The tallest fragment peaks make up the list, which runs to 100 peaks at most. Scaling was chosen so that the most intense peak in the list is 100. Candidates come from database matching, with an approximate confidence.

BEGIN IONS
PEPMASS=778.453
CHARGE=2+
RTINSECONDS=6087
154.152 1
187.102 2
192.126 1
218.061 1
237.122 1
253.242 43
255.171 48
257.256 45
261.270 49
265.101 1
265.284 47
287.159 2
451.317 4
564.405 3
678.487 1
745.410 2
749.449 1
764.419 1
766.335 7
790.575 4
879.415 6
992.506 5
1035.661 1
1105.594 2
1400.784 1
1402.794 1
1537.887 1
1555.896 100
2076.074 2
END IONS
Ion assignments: 451.317 [y1 +K[+304.2071]] | 564.405 [y2 +I] | 790.575 [y4 +LI] | 766.335 [b4] | 879.415 [b5 +L] | 992.506 [b6 +I] | 1105.594 [b7 +I] | 1555.896 [parent]
Top hit: [+304.2071]-C[+57.0215]GEDLIIK[+304.2071] (0.70)
Observed mass: 1554.891 Da

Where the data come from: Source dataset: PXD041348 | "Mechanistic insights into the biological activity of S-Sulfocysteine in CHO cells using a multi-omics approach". Organism of origin: Cricetulus griseus. Sample details: run type: fraction series; strain: CHO-K1 GS; material: cells; extract: tryptic peptides, high pH reversed-phase fraction; fraction: fraction 2. Digestion enzyme: trypsin. The spectra were recorded on timsTOF Pro.